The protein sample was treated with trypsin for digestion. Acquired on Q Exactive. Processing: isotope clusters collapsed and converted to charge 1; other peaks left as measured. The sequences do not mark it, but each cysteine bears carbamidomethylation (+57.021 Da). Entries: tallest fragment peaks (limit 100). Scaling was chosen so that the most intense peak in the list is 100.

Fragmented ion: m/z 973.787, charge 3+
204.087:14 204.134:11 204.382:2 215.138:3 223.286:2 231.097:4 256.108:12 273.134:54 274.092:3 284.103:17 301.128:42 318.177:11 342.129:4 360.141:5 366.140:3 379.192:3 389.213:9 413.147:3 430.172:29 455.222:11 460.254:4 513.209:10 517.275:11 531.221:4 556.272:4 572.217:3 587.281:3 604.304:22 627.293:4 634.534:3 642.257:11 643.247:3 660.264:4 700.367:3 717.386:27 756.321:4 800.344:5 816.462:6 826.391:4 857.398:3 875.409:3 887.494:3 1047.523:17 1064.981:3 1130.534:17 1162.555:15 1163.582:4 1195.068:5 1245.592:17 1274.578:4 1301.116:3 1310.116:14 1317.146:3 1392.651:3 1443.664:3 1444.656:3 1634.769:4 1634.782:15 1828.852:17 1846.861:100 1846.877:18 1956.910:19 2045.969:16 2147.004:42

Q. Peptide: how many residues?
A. Residue count: 28.

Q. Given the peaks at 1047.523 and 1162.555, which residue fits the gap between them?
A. Here the gap is 115.032, a match for asparagine (N) with deamidation with its residue mass of 115.027.

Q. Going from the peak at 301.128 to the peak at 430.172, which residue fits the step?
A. Here the gap is 129.044, a match for glutamate (E) with its residue mass of 129.043.

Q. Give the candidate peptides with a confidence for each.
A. NWETEITAQPDGGKTEN(+0.98)CAVLSGAANGK
Probability correct: 99%

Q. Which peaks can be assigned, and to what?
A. 204.134 is y2; 318.177 is y3; 389.213 is y4; 460.254 is y5; 517.275 is y6; 604.304 is y7; 717.386 is y8; 816.462 is y9; 887.494 is y10; 1047.523 is y11; 1162.555 is y12; 1392.651 is y14; 1634.782 is y17; 875.409 is y18(2+); 1846.861 is y19; 2045.969 is y21; 2147.004 is y22; 1130.534 is y23(2+); 1195.068 is y24(2+); 1245.592 is y25(2+); 1310.116 is y26(2+); 301.128 is b2; 430.172 is b3; 531.221 is b4; 660.264 is b5; 587.281 is y7-NH3; 700.367 is y8-NH3; 1274.578 is y13-NH3; 1828.852 is y19-H2O; 1956.910 is y20-H2O; 1301.116 is y26-H2O(2+); 284.103 is b2-NH3; 413.147 is b3-NH3; 513.209 is b4-H2O; 642.257 is b5-H2O; 756.321 is b6-NH3; 273.134 is a2; 215.138 is IT internal; 231.097 is ET internal; 342.129 is ETE-H2O internal; 360.141 is ETE internal; 455.222 is PDGGK internal; 556.272 is PDGGKT internal